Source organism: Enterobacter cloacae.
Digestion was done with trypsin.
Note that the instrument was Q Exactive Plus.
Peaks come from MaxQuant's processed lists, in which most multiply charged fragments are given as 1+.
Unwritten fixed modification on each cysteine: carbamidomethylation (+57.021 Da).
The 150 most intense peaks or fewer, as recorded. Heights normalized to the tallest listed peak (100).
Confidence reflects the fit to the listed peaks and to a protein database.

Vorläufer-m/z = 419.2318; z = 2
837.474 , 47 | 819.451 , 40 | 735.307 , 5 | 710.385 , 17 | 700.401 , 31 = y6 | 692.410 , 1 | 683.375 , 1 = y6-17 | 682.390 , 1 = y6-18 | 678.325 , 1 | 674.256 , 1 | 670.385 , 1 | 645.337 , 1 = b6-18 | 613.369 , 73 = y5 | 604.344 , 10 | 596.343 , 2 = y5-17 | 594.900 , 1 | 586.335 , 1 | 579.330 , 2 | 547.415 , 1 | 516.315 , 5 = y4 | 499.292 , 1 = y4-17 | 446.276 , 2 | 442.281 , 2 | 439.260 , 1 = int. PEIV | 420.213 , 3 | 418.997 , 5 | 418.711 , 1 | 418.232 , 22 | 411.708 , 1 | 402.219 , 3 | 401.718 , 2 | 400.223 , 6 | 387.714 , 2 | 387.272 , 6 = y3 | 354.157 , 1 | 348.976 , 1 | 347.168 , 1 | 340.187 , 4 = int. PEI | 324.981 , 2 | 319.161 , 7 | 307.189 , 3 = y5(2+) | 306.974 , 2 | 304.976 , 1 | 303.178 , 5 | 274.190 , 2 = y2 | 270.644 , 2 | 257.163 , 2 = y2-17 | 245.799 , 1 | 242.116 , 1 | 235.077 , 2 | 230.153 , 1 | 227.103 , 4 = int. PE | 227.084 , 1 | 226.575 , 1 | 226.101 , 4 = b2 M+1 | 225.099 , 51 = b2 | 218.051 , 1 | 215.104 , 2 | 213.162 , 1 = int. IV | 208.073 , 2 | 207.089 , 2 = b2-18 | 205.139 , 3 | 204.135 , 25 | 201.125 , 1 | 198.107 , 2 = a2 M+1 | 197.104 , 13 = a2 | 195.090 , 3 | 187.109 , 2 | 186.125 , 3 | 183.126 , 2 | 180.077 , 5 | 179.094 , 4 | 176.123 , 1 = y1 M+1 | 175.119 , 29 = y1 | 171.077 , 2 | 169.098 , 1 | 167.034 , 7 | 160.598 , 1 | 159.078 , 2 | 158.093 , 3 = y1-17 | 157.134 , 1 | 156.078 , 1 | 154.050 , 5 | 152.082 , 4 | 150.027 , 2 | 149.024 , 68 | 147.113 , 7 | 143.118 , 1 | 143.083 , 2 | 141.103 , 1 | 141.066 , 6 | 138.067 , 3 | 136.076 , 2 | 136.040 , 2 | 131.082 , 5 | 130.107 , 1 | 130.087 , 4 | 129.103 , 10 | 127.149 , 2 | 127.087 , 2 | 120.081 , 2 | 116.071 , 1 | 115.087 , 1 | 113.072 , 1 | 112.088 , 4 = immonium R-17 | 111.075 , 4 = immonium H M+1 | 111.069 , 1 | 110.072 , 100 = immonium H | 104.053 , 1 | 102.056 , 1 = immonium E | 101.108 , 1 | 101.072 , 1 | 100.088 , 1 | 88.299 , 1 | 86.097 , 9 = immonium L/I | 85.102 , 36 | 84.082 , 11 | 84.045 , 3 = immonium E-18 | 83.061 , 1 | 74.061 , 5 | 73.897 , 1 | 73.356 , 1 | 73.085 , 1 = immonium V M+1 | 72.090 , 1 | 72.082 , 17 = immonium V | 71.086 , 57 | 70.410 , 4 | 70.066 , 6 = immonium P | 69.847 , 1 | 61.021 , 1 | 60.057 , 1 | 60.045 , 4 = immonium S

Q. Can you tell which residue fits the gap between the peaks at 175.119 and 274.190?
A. Between the peaks lies a gap of 99.071, matching valine (V), for which the residue mass is 99.068.

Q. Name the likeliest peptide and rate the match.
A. HSPEIVR, firm

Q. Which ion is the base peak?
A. The identity of the m/z 110.072 peak is immonium H: the immonium ion of histidine.

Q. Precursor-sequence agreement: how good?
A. Theoretical m/z 419.2325; mass error -1.7 ppm.

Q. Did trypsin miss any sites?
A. There are none.